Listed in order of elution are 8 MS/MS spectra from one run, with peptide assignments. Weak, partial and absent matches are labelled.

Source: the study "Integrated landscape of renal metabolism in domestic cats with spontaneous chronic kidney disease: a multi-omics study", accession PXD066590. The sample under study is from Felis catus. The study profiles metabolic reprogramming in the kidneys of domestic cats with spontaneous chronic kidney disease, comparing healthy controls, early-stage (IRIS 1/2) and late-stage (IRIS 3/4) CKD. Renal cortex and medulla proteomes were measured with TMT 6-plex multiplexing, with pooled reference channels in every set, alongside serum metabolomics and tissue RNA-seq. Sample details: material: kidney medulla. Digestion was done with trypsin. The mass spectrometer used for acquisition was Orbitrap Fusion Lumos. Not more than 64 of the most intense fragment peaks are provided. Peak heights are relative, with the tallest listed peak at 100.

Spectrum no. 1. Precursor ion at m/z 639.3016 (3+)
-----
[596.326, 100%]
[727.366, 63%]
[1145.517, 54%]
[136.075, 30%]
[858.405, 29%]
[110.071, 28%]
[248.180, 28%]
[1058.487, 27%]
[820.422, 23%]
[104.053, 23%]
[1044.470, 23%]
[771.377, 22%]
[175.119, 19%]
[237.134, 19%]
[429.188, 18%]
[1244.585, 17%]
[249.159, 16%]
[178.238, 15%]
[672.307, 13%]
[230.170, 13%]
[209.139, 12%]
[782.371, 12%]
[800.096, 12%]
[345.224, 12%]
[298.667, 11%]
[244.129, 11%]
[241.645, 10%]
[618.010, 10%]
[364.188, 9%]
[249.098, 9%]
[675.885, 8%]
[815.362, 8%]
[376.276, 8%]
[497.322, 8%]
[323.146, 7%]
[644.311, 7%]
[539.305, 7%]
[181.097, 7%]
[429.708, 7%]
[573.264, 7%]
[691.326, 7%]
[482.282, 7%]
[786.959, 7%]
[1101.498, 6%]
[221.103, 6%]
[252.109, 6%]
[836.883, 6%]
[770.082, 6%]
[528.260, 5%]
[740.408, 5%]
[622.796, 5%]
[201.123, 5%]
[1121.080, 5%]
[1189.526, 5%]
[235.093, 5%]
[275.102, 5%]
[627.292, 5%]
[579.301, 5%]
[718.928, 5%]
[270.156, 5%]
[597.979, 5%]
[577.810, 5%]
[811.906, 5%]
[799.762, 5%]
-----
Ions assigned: 175.119 (y1 +R), 345.224 (y3 +AV), 482.282 (y4 +H), 241.645 (y4++), 539.305 (y5 +G), 270.156 (y5++), 596.326 (y6 +G), 298.667 (y6++), 727.366 (y7 +M), 364.188 (y7++), 858.405 (y8 +M), 429.708 (y8++), 1044.470 (y10 +GE), 1145.517 (y11 +T), 573.264 (y11++), 1244.585 (y12 +V), 622.796 (y12++), 691.326 (y13++ +H), 836.883 (y15++ +YQ), 244.129 (b3 +SGV), 672.307 (b6 +YQH), 771.377 (b7 +V), 1058.487 (b10 +TGE), 1189.526 (b11 +M), 579.301 (y6-NH3), 644.311 (a6), 201.123 (internal-VT), 209.139 (internal-HV-CO), 237.134 (internal-HV), 252.109 (internal-GGH), 323.146 (internal-GGHA), 429.188 (internal-YQH), 104.053 (M immonium), 110.071 (H immonium), 136.075 (Y immonium)
Suggested sequence: SGVYQHVTGEMMGGHAVR
Match confidence: 99%
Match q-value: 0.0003
Protein match: Cathepsin B (CTSB, A0ABI7WT34)
Residues: 264-281
Measured neutral mass: 1914.883 Da
Order not shown by the fragments: S1-V3, Y4-Q5, G9-E10, A16-V17

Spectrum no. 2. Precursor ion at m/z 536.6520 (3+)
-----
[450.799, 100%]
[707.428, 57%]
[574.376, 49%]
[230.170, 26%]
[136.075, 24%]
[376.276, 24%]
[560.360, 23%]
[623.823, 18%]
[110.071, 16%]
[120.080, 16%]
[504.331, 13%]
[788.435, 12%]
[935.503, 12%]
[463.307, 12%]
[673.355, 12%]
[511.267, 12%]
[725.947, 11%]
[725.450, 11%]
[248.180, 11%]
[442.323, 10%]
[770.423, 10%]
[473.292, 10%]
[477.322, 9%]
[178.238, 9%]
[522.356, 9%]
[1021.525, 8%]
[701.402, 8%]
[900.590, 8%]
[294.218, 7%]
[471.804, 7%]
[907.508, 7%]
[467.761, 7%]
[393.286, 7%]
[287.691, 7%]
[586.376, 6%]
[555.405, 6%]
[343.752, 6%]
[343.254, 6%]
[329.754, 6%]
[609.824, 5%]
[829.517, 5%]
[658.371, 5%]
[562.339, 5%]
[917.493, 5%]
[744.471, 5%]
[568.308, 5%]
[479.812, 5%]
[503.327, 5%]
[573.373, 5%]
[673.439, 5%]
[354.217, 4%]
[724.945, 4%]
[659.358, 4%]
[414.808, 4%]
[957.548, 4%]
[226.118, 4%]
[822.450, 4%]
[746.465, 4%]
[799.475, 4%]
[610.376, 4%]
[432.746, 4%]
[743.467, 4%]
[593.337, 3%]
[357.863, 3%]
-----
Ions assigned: 376.276 (y1 +K(+229.16)), 477.322 (y2 +T), 574.376 (y3 +P), 287.691 (y3++), 673.439 (y4 +V), 473.292 (b2 +K(+229.16)D), 586.376 (b3 +I), 701.402 (b4 +D), 788.435 (b5 +S), 935.503 (b6 +F), 770.423 (b5-H2O), 917.493 (b6-H2O), 907.508 (a6), 120.080 (F immonium), 230.170 (intact tag)
Suggested sequence: K(+229.16)DIDSFVPTK(+229.16)
Match confidence: 95%
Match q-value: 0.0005
Protein match: Acetyltransferase component of pyruvate dehydrogenase complex (DLAT, A0ABI7ZC99)
Residues: 387-396
Measured neutral mass: 1606.934 Da
Order not shown by the fragments: K1-D2

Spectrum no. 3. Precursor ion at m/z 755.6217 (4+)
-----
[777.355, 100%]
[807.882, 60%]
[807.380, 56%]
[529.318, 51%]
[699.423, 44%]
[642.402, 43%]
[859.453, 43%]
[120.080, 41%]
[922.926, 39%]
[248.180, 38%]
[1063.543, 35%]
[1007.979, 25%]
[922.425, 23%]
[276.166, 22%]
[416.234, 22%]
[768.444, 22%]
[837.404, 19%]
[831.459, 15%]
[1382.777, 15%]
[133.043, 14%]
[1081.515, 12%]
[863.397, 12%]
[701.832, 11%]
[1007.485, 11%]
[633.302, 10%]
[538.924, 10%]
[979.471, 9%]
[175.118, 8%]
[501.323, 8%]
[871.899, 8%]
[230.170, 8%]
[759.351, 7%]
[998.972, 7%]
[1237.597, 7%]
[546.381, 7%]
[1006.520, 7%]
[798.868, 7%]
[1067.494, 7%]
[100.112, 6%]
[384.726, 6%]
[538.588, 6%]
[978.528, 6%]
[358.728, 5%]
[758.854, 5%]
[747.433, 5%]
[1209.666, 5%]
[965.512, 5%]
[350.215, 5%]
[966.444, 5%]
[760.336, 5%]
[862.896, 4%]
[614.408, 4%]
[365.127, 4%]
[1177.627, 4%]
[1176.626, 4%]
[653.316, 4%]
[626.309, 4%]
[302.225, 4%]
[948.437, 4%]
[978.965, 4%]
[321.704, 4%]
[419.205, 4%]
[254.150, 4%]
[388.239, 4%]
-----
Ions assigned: 175.118 (y1 +R), 416.234 (b2 +(+229.16)-GE), 529.318 (b3 +L), 642.402 (b4 +L), 699.423 (b5 +G), 859.453 (b6 +C(+57.02)), 1006.520 (b7 +F), 1063.543 (b8 +G), 1176.626 (b9 +L), 1007.485 (b17++), 998.972 (b17-NH3++), 388.239 (a2), 501.323 (a3), 614.408 (a4), 831.459 (a6), 978.528 (a7), 365.127 (internal-GC(+57.02)F), 120.080 (F immonium), 133.043 (C(cam) immonium), 230.170 (intact tag), 1007.979 (b17++ iso1), 1177.627 (b9 iso1)
Suggested sequence: (+229.16)-GELLGC(+57.02)FGLTEPNHGSDPGSMETRAR isolated at M+2
Match confidence: 85%
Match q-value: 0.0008
Protein match: Glutaryl-CoA dehydrogenase, mitochondrial (GCDH, A0ABI8ARR6)
Residues: 171-196
Measured neutral mass: 3018.458 Da (M+2 peak)
Order not shown by the fragments: G1-E2, T10-D17, P18-A25

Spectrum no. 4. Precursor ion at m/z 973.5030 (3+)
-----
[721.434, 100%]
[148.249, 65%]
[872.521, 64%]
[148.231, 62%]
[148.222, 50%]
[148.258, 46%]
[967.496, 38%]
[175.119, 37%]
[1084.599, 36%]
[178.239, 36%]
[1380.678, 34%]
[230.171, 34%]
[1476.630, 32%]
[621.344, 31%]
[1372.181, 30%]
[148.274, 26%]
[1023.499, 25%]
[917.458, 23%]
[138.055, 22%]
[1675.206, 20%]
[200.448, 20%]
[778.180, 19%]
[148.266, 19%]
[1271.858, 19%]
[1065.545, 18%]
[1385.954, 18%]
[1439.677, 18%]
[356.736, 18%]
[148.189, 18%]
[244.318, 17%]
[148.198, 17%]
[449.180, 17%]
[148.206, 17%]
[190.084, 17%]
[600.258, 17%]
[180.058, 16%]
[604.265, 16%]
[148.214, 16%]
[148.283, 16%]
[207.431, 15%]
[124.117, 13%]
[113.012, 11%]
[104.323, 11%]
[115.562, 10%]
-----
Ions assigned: 175.119 (y1 +R), 872.521 (y8), 1084.599 (y10 +PD), 721.434 (y11++ +K(+229.16)), 1476.630 (b11), 917.458 (b12++ +K(+229.16)), 1023.499 (b14++ +PD), 1372.181 (b21++), 967.496 (prec-NH3+++), 230.171 (intact tag)
Suggested sequence: (+229.16)-GEC(+57.02)IINSENDDK(+229.16)PDLSSLPLSR isolated at M+1
Match confidence: 35%
Measured neutral mass: 2917.487 Da (M+1 peak)

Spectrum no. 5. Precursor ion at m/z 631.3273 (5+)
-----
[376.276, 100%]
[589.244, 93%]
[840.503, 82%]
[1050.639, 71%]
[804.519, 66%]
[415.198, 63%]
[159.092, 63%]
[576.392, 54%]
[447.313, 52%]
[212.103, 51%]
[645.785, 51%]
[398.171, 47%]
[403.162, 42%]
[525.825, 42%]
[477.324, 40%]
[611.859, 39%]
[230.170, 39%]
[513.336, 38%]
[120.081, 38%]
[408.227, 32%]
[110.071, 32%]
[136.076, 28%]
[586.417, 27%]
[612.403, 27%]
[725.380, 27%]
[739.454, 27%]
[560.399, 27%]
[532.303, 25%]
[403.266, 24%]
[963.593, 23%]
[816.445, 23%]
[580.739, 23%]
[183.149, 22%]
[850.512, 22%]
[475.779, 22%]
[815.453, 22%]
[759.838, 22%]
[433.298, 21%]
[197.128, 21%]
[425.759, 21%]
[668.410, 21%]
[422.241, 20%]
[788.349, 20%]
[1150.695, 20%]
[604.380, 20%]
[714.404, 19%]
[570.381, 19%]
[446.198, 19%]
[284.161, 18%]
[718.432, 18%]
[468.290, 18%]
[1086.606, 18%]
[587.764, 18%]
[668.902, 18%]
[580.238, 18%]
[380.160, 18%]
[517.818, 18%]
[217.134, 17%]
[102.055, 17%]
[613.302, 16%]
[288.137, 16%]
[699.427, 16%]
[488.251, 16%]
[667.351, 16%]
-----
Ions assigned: 376.276 (y1 +K(+229.16)), 513.336 (y2 +H), 612.403 (y3 +V), 850.512 (y5 +TH), 425.759 (y5++), 963.593 (y6 +I), 517.818 (y7++ +A), 611.859 (y9++ +ST), 668.410 (y10++ +L), 613.302 (b3 +(+229.16)-MHD), 446.198 (b5++ +YD), 589.244 (b8++ +GNN(+0.98)), 645.785 (b9++ +L), 759.838 (b11++ +LD), 788.349 (b12++ +G), 580.238 (b8-H2O++), 102.055 (E immonium), 110.071 (H immonium), 136.076 (Y immonium), 230.170 (intact tag), 580.739 (b8-H2O++ iso1)
Suggested sequence: (+229.16)-MHDYDGNN(+0.98)LLDGLELSTAITHVHK(+229.16)
Match confidence: 50%
Other contenders: (+229.16)-MHDYDGN(+0.98)NLLDGLELSTAITHVHK(+229.16) [45%]
Positional isomers that this scan does not fully resolve.
Measured neutral mass: 3151.600 Da

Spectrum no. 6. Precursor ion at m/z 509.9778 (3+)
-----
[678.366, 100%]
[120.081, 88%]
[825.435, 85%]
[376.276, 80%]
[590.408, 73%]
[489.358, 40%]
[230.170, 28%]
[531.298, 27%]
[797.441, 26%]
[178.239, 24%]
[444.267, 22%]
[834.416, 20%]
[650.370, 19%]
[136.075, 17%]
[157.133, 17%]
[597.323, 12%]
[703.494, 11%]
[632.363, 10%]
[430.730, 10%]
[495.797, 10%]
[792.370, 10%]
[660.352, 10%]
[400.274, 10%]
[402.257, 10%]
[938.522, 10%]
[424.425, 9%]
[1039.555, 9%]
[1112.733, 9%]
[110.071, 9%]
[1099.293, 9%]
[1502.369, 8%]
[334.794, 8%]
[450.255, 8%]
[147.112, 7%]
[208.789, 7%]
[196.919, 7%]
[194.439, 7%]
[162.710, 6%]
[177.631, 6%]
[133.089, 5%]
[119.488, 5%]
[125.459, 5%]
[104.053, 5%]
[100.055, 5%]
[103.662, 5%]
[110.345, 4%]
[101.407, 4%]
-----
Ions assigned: 376.276 (y1 +K(+229.16)), 489.358 (y2 +L), 590.408 (y3 +T), 703.494 (y4 +I), 444.267 (b2 +(+229.16)-VN(+0.98)), 531.298 (b3 +S), 678.366 (b4 +F), 825.435 (b5 +F), 938.522 (b6 +I), 660.352 (b4-H2O), 650.370 (a4), 797.441 (a5), 120.081 (F immonium), 230.170 (intact tag)
Suggested sequence: (+229.16)-VN(+0.98)SFFITLK(+229.16)
Match confidence: 98%
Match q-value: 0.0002
Protein match: Apolipoprotein A-IV (APOA4, M3W955)
Residues: 351-359
Measured neutral mass: 1526.912 Da
Order not shown by the fragments: V1-N2

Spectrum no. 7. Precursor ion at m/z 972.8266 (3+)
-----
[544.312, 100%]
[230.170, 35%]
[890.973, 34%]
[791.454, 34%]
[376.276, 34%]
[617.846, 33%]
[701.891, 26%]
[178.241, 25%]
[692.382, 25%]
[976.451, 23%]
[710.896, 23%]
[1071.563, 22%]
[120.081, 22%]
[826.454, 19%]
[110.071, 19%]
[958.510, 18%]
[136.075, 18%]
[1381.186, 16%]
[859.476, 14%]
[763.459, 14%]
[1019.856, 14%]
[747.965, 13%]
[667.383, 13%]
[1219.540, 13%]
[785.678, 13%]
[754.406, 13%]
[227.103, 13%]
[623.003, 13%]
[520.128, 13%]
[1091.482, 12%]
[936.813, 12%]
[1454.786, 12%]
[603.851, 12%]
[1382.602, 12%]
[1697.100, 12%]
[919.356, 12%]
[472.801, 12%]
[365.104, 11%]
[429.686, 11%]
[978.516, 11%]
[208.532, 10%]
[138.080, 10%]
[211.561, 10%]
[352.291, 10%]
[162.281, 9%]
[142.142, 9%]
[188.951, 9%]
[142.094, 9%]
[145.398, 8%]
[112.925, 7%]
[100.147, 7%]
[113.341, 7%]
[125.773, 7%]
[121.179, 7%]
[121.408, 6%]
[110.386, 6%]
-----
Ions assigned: 976.451 (y7), 1091.482 (y8 +D), 1219.540 (y9 +Q), 1382.602 (y10 +Y), 544.312 (b5++), 617.846 (b6++ +F), 667.383 (b7++ +V), 710.896 (b8++ +S), 701.891 (b8-H2O++), 120.081 (F immonium), 136.075 (Y immonium), 230.170 (intact tag)
Suggested sequence: (+229.16)-K(+229.16)EQQDFVSLYQDFENFYTR isolated at M+1
Match confidence: 90%
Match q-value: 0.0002
Protein match: Aminotransferase class I/classII large domain-containing protein (SPTLC2, A0ABI7ZT58)
Residues: 108-126
Measured neutral mass: 2915.458 Da (M+1 peak)
Order not shown by the fragments: K1-D5, F13-R19

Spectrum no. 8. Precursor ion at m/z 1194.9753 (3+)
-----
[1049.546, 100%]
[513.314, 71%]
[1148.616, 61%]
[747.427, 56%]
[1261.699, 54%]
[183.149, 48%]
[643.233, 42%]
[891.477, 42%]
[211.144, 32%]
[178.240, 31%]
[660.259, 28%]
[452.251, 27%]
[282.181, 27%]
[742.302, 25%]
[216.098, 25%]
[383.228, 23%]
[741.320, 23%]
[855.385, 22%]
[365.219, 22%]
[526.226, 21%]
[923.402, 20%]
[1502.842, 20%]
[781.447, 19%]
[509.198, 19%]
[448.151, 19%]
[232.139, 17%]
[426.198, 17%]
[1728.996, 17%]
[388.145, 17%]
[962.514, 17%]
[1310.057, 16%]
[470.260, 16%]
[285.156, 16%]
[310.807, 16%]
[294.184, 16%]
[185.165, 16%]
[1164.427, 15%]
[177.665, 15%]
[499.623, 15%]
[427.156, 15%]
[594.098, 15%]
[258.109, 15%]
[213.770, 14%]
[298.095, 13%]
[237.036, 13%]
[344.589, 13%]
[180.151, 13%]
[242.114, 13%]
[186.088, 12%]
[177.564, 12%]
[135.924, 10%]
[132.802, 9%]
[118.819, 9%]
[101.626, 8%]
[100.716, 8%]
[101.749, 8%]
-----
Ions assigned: 232.139 (y2 +GR), 513.314 (y5 +PAI), 747.427 (y7 +PH), 891.477 (y9 +GS), 962.514 (y10 +A), 1049.546 (y11 +S), 1148.616 (y12 +V), 1261.699 (y13 +L), 1502.842 (y15 +QL), 216.098 (b2 +NT), 388.145 (b4 +DG), 660.259 (b7 +SGQ), 643.233 (b7-NH3), 741.320 (b8-H2O), 742.302 (b8-NH3), 855.385 (b9-NH3), 183.149 (internal-IP-CO), 186.088 (internal-GQ), 211.144 (internal-IP), 242.114 (internal-GSP), 282.181 (internal-PIA), 285.156 (internal-GQV), 383.228 (internal-PIAT), 470.260 (internal-EVQL)
Suggested sequence: NTDGSGQVIIPIATSPTISEVQLLVSAGSPHPAIGR
Match confidence: 90%
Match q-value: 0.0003
Protein match: C4a anaphylatoxin (A0ABI7YU38)
Residues: 528-563
Measured neutral mass: 3581.904 Da
Order not shown by the fragments: N1-T2, D3-G4, S5-Q7, V8-V21, Q22-L23, G28-S29, P30-H31, P32-I34, G35-R36